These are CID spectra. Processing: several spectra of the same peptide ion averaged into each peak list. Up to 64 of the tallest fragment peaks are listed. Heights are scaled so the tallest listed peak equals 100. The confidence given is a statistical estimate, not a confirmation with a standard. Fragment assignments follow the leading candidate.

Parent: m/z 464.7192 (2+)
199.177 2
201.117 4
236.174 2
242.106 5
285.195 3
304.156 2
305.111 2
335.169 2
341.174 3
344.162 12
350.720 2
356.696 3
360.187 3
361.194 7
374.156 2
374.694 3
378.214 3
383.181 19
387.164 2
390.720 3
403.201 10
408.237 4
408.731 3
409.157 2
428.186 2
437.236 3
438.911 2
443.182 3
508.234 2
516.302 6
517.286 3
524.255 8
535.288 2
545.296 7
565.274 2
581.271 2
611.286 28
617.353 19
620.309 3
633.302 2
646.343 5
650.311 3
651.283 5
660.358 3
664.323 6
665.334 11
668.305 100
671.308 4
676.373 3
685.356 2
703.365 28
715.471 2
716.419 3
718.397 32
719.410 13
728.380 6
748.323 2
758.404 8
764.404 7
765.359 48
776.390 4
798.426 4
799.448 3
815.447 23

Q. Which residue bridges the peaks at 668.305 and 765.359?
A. Spacing 97.054 -> proline (P), residue mass 97.053.

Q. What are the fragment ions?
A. 361.19 [y2]; 524.26 [y3]; 611.29 [y4]; 668.31 [y5]; 765.36 [y6]; 383.18 [y6++]; 651.28 [y5-NH3]; 387.16 [b4-H2O]; 242.11 [internal PGS]

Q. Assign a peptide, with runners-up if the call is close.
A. YPGSYWR
Certainty: 99%

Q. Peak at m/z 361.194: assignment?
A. Identity of m/z 361.194: y2 - the last 2 residues (WR), charge 1+.